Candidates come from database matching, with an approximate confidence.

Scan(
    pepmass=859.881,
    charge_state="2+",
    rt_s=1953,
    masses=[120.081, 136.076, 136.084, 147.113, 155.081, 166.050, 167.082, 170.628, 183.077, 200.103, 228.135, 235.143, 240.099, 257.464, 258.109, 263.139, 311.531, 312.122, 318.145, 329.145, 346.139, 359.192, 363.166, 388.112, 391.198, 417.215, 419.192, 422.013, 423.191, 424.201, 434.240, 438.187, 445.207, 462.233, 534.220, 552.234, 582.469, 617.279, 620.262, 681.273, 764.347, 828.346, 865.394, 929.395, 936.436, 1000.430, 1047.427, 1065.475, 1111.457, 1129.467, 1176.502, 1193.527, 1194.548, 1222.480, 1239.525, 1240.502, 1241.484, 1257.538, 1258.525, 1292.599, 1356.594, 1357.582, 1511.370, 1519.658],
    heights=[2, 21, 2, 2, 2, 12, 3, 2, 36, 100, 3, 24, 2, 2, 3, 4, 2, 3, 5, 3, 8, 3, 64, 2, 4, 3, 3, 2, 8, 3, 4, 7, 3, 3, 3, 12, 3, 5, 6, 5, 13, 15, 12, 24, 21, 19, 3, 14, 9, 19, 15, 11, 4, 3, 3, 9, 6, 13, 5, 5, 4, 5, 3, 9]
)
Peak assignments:
120.08,immonium F
136.08,immonium Y
147.11,y1
183.08,b2-NH3
200.10,b2
228.14,int VQ
235.14,int YV-CO
240.10,int QE-H2O
258.11,int QE
263.14,int YV
329.15,int QEA
346.14,b3-NH3
359.19,y3-CH4SO
363.17,b3
391.20,int QYV
423.19,y3
434.24,a4
445.21,b4-NH3
462.23,b4
534.22,y4-H2O
552.23,y4
617.28,y5-CH4SO
620.26,y10-H2O^2
681.27,y5
764.35,y6-CH4SO
828.35,y6
865.39,y7-CH4SO
929.40,y7
936.44,y8-CH4SO
1000.43,y8
1065.48,y9-CH4SO
1111.46,y9-H2O
1129.47,y9
1193.53,y10-CH4SO
1239.53,y10-H2O
1240.50,y10-NH3
1257.54,y10
1292.60,y11-CH4SO
1356.59,y11
1519.66,y12
Sequences that fit:
#1 AQYVQEATFEEM(+15.99)EK (confidence 99%)
PTMs: oxidation on M12
Formula: C74H111N17O28S
Monoisotopic mass: 1717.7505 Da
Cleavages seen: 11 of 13
Protein: Afamin (AFM, P43652)
Protein positions: 52-65
Organism: Homo sapiens
Measured neutral mass: 1717.747 Da
Order taken from the database: A1-Q2, M12-E13

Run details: This sample is of Homo sapiens origin. Fragmentation by HCD.